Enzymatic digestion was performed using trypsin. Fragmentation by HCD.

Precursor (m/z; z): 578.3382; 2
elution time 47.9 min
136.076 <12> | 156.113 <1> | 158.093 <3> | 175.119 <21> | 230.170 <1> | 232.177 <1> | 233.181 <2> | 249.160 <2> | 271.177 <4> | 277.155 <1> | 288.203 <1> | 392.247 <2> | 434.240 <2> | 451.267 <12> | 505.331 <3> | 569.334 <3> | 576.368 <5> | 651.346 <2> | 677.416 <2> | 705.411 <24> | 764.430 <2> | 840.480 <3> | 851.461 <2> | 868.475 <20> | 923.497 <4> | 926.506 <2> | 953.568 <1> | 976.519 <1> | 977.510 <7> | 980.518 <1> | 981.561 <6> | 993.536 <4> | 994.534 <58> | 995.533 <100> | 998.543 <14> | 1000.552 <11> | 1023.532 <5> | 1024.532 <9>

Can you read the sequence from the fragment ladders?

Precursor neutral mass is 1154.662 Da (m/z 578.3382, charge state 2+).

y series, read from the C-terminus, starting from water plus a proton (19.018):
y1 175.119: +156.101 = R
y2 288.203: +113.084 = L/I
y3 451.267: +163.064 = Y
y5 651.346: +200.079 = possibly A + E
y6 764.430: +113.084 = L/I
End of the y ladder to MH+: 391.24 = S with the terminal +304.21

We read the b series from the N-terminus, starting from a proton (1.007):
b1 392.247: +391.240 = S with the terminal +304.21
b2 505.331: +113.084 = L/I
b3 576.368: +71.037 = A
b4 705.411: +129.043 = E
b5 868.475: +163.064 = Y
b6 981.561: +113.086 = L/I
How far from the last b ion to MH+ minus water? 156.10 = R

The matching peptide is (+304.21)-SLAEYIR; 1154.662 Da is its calculated mass. Note that the steps do not separate L from I.

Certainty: 0.99
Annotated peaks: 136.08 [imm. Y], 158.09 [y1-NH3], 175.12 [y1], 271.18 [y2-NH3], 288.20 [y2], 392.25 [b1], 434.24 [y3-NH3], 451.27 [y3], 505.33 [b2], 569.33 [precursor-H2O^2], 576.37 [b3], 651.35 [y5], 677.42 [a4], 705.41 [b4], 764.43 [y6], 840.48 [a5], 868.48 [b5], 953.57 [a6], 981.56 [b6]